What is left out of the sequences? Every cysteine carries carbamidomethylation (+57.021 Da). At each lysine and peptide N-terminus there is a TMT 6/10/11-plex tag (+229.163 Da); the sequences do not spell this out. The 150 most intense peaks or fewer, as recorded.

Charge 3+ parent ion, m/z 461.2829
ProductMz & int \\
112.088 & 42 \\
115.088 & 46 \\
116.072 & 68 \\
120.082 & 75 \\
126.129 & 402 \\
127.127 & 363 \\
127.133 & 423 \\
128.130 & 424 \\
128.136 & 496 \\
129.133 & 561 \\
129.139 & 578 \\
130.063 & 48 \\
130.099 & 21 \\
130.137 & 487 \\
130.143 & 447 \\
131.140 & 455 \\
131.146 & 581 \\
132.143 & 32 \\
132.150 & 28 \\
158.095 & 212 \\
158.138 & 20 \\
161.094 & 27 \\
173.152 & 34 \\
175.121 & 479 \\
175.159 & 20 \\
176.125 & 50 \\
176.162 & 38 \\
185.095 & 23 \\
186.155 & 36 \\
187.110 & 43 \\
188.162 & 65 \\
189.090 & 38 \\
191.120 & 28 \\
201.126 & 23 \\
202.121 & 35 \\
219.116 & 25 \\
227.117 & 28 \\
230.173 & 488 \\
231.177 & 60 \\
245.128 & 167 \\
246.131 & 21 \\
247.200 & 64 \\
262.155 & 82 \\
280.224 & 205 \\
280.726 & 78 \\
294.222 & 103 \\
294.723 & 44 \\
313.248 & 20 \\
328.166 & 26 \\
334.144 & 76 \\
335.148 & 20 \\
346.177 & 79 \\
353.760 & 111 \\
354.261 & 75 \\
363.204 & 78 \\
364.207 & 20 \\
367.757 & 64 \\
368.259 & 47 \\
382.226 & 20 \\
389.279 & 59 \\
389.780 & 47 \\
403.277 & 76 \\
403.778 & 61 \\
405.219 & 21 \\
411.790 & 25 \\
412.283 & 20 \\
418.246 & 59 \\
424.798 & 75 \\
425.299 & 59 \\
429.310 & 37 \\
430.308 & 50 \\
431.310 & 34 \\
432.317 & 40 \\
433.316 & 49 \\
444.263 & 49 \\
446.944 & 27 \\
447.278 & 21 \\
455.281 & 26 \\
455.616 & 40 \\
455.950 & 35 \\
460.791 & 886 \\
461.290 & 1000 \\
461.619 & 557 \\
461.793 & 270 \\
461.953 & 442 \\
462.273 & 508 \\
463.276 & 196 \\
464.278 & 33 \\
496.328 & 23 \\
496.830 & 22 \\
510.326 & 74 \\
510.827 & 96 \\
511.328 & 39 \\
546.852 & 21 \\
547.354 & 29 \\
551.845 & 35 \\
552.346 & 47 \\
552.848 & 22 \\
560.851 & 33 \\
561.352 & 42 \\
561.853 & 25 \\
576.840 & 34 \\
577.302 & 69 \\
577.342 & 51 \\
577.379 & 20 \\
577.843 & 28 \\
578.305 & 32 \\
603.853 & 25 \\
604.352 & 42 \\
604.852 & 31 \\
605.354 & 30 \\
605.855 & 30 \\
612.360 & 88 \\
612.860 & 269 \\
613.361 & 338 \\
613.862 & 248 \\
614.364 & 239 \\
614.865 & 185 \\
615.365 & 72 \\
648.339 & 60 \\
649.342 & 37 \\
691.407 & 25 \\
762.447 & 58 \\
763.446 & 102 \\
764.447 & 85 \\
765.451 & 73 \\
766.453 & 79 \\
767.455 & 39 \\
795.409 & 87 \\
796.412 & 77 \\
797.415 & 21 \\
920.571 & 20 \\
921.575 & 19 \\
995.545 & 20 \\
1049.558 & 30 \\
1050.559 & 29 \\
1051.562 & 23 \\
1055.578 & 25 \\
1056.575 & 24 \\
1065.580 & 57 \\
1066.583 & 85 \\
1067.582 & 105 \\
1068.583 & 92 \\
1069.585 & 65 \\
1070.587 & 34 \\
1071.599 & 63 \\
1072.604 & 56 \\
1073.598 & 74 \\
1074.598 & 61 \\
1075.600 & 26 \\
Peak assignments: 131.146 is tag reporter; 129.139 is tag reporter; 129.133 is tag reporter; 128.136 is tag reporter; 230.173 is intact tag; 130.137 is tag reporter; 175.121 is y(1); 131.140 is tag reporter; 130.143 is tag reporter; 128.130 is tag reporter; 127.133 is tag reporter; 126.129 is tag reporter; 127.127 is tag reporter; 158.095 is y(1)-NH3; 245.128 is y(2)-NH3; 294.222 is b(1)²⁺; 795.409 is y(7); 262.155 is y(2); 346.177 is y(3)-NH3; 363.204 is y(3); 796.412 is y(7)+i; 334.144 is FAD internal; 403.277 is b(3)²⁺; 120.082 is F immonium; 510.326 is b(5)²⁺; 577.302 is y(5); 367.757 is b(2)²⁺; 403.778 is b(3)²⁺+i; 648.339 is y(6); 231.177 is intact tag+i; 176.125 is y(1)+i; 444.263 is y(4)-H2O; 368.259 is b(2)²⁺+i; 552.346 is b(6)-H2O²⁺+i; 294.723 is b(1)²⁺+i; 112.088 is R-NH3 immonium; 561.352 is b(6)²⁺+i; 455.616 is p-H2O³⁺+i; 649.342 is y(6)+i; 551.845 is b(6)-H2O²⁺; 455.950 is p-H2O³⁺+2i; 560.851 is b(6)²⁺; 132.143 is tag reporter+i; 132.150 is tag reporter+i; 455.281 is p-H2O³⁺; 561.853 is b(6)²⁺+2i; 552.848 is b(6)-H2O²⁺+2i; 246.131 is y(2)-NH3+i; 797.415 is y(7)+2i; 335.148 is FAD internal+i; 920.571 is b(4); 364.207 is y(3)+i; 921.575 is b(4)+i
Top hit: KFADVTSR, firm
Molecular formula: C56[13C]8H106N14[15N]2O17
Theoretical neutral mass: 1380.8131 Da
Explained intensity: 48%
Order not shown by the fragments: none

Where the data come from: Taxonomy: Desulfitobacterium hafniense DCB-2. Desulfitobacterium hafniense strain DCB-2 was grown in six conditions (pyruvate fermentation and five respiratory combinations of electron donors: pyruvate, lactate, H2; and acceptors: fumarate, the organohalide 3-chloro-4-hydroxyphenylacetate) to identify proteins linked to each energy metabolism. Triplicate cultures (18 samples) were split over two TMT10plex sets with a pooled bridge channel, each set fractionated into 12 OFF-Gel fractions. Experimental condition: strain: DCB-2; material: cells; extract: OFF-Gel peptide fraction; fraction: 12. The peptides come from proteins digested with trypsin. Run on Orbitrap Fusion Lumos, fragmented with HCD.